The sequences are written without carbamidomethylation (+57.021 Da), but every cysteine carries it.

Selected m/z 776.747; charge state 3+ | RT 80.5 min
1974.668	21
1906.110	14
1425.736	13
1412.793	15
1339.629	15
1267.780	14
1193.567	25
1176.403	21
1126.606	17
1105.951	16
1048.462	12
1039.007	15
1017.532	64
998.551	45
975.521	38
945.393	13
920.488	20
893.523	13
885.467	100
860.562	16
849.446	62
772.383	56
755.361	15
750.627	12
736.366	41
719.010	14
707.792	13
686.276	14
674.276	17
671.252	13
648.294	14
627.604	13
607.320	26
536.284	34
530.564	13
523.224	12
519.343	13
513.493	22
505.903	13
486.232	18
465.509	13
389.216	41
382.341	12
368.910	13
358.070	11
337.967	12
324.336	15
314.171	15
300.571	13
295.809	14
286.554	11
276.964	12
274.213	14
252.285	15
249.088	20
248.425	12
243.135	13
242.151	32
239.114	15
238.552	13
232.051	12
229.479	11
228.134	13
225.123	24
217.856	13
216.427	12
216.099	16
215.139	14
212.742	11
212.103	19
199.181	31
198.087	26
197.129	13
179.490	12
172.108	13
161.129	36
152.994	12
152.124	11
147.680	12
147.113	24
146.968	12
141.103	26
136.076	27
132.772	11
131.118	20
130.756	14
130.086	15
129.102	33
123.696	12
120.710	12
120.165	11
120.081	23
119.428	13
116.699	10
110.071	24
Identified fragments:
885.467  b8+
1017.532  y10+
849.446  y8+
772.383  b7+
998.551  b9+
389.216  y4+
736.366  y7+
536.284  y5+
129.102  y1-H2O+
607.320  y6+
147.113  y1+
120.081  immonium F
920.488  y9+
1126.606  b10+
130.086  y1-NH3+
755.361  b7-NH3+
314.171  int(ALE)
1425.736  y14-H2O+
Candidate sequences:
1) KGTLEDQIIQANPALEAFGNAK, probability 0.99
Bond coverage: 12 of 21
Neutral mass: 2327.219 Da
Residues the ladder does not order: K1-Q7, A11-N12, G19-A21

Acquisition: Sample source (organism): Homo sapiens. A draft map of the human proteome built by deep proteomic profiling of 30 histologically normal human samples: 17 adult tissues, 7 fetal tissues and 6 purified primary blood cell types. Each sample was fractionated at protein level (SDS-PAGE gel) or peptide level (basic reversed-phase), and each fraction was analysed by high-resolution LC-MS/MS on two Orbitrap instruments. Experimental condition: clinical group: histologically normal; time: adult; material: heart; extract: basic reversed-phase peptide fractionation; method: basic reversed-phase fractionation, LTQ Orbitrap Elite; fraction: 21. The experiment used HCD for fragmentation.